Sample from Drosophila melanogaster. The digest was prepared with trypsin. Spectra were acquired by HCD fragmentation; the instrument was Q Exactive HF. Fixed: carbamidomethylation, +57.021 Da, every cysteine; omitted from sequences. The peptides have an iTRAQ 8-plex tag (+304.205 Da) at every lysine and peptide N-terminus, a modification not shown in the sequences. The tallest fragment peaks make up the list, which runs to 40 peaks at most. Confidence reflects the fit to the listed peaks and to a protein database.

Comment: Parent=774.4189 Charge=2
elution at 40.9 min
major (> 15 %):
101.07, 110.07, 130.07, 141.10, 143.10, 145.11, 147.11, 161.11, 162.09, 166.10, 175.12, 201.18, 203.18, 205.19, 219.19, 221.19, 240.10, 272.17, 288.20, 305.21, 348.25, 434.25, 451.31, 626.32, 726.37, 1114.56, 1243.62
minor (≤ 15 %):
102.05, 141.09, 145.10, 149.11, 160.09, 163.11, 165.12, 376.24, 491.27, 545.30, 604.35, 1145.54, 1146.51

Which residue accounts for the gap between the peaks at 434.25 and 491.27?
The gap equals 57.02 and corresponds to glycine (G), which has a residue mass of 57.02.

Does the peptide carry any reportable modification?
Negative.

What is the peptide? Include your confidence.
EGIAQAEQEIR
Confidence: 99%
Next best: none found

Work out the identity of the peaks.
101.07 imm(Q) | 102.05 imm(E) | 175.12 y1 | 288.20 y2 | 305.21 whole tag | 434.25 b1 | 491.27 b2 | 545.30 y4 | 1114.56 y10

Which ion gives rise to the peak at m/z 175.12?
m/z 175.12 is identified as y1, representing the last residue (R), charge 1+.

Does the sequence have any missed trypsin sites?
Zero missed sites.